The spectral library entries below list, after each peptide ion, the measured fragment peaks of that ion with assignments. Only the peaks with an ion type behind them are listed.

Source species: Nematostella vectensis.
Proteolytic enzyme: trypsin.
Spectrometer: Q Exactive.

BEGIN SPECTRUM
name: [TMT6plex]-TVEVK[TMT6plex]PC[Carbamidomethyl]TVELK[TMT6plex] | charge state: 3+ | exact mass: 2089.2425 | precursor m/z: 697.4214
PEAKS
230.169 100 = tag ion
303.222 8 = a1
331.216 23 = b1
376.274 39 = y1
402.290 5 = a2
430.284 13 = b2
489.358 23 = y2
531.331 4 = a3
559.326 27 = b3
618.400 20 = y3
658.394 14 = b4
716.930 13 = y8(2+)
818.514 8 = y5
857.991 10 = b11(2+)
978.544 4 = y6
987.656 17 = a5
1015.651 62 = b5
1075.597 52 = y7
1244.738 5 = a7
1272.734 8 = b7
1373.781 13 = b8
1444.860 6 = a9
1472.849 11 = b9
1531.920 13 = y9
1573.887 5 = a10
1601.888 29 = b10
1660.965 10 = y10
1760.030 14 = y11
END SPECTRUM
Certainty: 99%

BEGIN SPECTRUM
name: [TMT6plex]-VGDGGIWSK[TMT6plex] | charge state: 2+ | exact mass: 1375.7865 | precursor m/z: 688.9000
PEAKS
159.091 4 = Imm-W
230.169 100 = tag ion
301.242 27 = a1
329.237 27 = b1
376.274 22 = y1
386.258 8 = b2
445.295 1 = y2-H2O
463.306 28 = y2
501.285 62 = b3
558.305 5 = b4
587.332 2 = a5
615.327 16 = b5
649.384 32 = y3
679.893 12 = precursor-H2O(2+)
700.416 17 = a6
728.411 24 = b6
762.469 4 = y4
819.488 6 = y5
858.502 2 = y6-H2O
876.510 47 = y6
886.494 6 = a7
914.490 12 = b7
973.527 3 = y7-H2O
983.510 2 = b8-H2O
991.536 4 = y7
1001.521 7 = b8
1030.550 1 = y8-H2O
1048.558 30 = y8
END SPECTRUM
Certainty: 99%

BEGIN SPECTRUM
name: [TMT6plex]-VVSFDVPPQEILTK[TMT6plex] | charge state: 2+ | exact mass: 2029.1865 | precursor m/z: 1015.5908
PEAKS
120.079 6 = Imm-F
226.116 4 = int(PQ)
230.167 92 = tag ion
301.240 28 = a1
323.167 7 = int(PPQ)
329.234 59 = b1
350.130 3 = int(SFD)
355.156 5 = int(PQE)
376.271 38 = y1
400.307 6 = a2
428.302 32 = b2
452.208 18 = int(PPQE)
468.239 3 = int(PQEI)
477.317 28 = y2
515.332 19 = b3
565.290 12 = int(PPQEI)
590.400 22 = y3
634.403 4 = a4
644.388 3 = b4-H2O
662.399 6 = b4
678.373 7 = int(PPQEIL)
703.482 10 = y4
777.424 100 = b5
832.522 5 = y5
848.496 5 = a6
876.491 34 = b6
973.542 3 = b7
1057.630 12 = y7
1136.672 3 = y8-H2O
1154.684 55 = y8
1253.751 7 = y9
END SPECTRUM
Certainty: 99%